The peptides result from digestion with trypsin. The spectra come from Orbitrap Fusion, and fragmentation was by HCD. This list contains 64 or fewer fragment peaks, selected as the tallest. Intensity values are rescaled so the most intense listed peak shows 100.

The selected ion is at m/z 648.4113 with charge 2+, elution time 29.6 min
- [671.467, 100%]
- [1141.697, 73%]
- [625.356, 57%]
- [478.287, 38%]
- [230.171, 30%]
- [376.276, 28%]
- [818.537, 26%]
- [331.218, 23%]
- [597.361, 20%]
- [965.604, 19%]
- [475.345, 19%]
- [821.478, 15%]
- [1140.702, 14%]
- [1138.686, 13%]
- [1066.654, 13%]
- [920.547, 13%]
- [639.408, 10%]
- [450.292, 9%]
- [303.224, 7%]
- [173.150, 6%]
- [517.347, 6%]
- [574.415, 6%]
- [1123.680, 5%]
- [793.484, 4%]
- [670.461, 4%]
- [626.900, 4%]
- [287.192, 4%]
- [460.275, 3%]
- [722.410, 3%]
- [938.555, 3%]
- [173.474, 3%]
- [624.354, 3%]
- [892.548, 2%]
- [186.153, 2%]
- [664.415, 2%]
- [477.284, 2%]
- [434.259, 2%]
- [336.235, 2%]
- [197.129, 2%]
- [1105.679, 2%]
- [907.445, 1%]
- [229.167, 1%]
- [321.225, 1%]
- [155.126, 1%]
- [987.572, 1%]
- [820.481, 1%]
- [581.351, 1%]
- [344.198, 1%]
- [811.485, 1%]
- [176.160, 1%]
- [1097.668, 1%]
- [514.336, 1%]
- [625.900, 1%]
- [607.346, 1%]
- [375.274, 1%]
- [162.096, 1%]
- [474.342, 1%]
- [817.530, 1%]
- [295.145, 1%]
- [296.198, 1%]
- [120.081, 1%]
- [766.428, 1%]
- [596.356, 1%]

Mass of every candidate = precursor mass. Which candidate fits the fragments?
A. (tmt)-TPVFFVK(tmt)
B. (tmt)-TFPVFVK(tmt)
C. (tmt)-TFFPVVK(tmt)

(tmt)-TFFPVVK(tmt), listed as C. b and y ion matches: 6 for A, 8 for B and 13 for C.

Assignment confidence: 99%
Explained peaks:
  120.081 imm(F)
  197.129 internal PV
  230.171 cleaved tag
  295.145 internal FF
  296.198 internal PVV
  303.224 a1
  331.218 b1
  336.235 y4++
  344.198 internal FPV
  376.276 y1
  450.292 a2
  460.275 b2-H2O
  475.345 y2
  478.287 b2
  574.415 y3
  597.361 a3
  607.346 b3-H2O
  625.356 b3
  639.408 prec-H2O++
  671.467 y4
  722.410 b4
  793.484 a5
  818.537 y5
  821.478 b5
  892.548 a6
  920.547 b6
  965.604 y6